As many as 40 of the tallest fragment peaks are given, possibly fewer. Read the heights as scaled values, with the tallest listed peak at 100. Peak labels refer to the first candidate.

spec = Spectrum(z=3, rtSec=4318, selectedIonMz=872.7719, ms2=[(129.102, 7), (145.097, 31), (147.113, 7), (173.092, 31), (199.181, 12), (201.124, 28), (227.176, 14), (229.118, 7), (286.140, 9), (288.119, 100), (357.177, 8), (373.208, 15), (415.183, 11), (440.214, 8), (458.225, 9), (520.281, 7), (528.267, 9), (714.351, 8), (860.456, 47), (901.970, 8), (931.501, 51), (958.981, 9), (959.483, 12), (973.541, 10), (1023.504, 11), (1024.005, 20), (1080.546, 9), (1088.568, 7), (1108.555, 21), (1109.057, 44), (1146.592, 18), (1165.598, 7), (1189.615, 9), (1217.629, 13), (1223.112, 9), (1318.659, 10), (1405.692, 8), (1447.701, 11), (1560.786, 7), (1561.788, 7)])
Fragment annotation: 147.11 is y1, 520.28 is y4, 860.46 is y7, 973.54 is y8, 1088.57 is y9, 1189.62 is y10, 1318.66 is y11, 1447.70 is y12, 1560.79 is y13, 958.98 is y16++, 1023.50 is y17++, 1108.56 is y19++, 173.09 is b2, 288.12 is b3, 458.23 is b5, 129.10 is y1-H2O, 440.21 is b5-H2O, 145.10 is a2, 201.12 is internal-DI-CO, 229.12 is internal-DI, 286.14 is internal-DIG, 357.18 is internal-DIQ, 415.18 is internal-GLED, 714.35 is internal-PKDMLE, 959.48 is y16++ isotope, 1024.01 is y17++ isotope, 1109.06 is y19++ isotope, 1561.79 is y13 isotope
Likeliest peptide: TADIGLEDIQLEETDIPKDMLEK, 99%
PTMs: none; Chemical formula: C112H186N26O43S; Precursor error: +1.9 ppm; Source protein: ATPase AAA-type core domain-containing protein (SMUL_0965, A0AA86AMC2); Order not shown by the fragments: T1-A2, D8-Q10, P17-D19, M20-E22
Likely interfering peptide: LILGMASQPADNLVFR (2+, m/z 872.98): 227.18 is b2, 931.50 is y8, 1146.59 is y10, 1217.63 is y11, 1405.69 is y13

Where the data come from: Species in the dataset: Sulfurospirillum multivorans and Sulfurospirillum cavolei NBRC 109482. Recorded for this sample: material: cells; extract: crude extract, short SDS gel cleanup. The protease used was trypsin. Acquisition details: instrument Orbitrap Fusion, fragmentation HCD.